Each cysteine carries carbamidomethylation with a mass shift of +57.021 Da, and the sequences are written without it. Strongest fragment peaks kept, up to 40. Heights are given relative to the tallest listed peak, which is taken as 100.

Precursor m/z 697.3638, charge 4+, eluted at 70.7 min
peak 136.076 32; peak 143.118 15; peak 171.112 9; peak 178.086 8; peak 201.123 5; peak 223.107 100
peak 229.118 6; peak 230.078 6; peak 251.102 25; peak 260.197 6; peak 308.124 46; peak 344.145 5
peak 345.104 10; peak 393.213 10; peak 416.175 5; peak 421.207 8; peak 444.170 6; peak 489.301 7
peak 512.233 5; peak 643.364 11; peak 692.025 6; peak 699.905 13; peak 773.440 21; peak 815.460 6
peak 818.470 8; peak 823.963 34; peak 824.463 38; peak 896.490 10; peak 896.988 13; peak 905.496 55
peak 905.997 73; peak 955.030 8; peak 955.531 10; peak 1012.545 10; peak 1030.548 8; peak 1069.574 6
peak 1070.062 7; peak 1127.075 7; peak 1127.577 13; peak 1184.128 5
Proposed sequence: SYGLLDDNVYTFLVRPDSNKTQIK
Confidence: 0.99
Not ruled out: -
Molecular formula: C125H196N32O40
Calculated mass: 2785.4287 Da
Error: -0.9 ppm
Share of listed intensity explained: 95%
Cleavages seen: 15 of 23
Protein: Large ribosomal subunit protein uL23 (rplW, P9WHB9)
Location: 20-43
Organism: Mycobacterium tuberculosis
Peak identities:
y2	260.197
y4	489.301
y7	818.470
y9	1030.548
y11++	643.364
y12++	699.905
y13++	773.440
y14++	823.963
y15++	905.496
y16++	955.030
y18++	1069.574
y19++	1127.075
b2	251.102
b3	308.124
b4	421.207
y9-H2O	1012.545
y15-H2O++	896.490
y15-NH3++	896.988
a2	223.107
a4	393.213
internal-GL-CO	143.118
internal-GL	171.112
internal-LD-CO	201.123
internal-LD	229.118
internal-DN	230.078
internal-LDD	344.145
internal-DDN	345.104
internal-DDNV	444.170
immonium Y	136.076
y14++ isotope	824.463
y15++ isotope	905.997
y16++ isotope	955.531
y18++ isotope	1070.062
y19++ isotope	1127.577

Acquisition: This sample is of Mycobacterium tuberculosis TBR27 origin. Sample conditions: material: inner membrane domain fraction; medium: Middlebrook 7H9 with OADC. Proteolysis: trypsin. What were the spectra measured on? Q Exactive.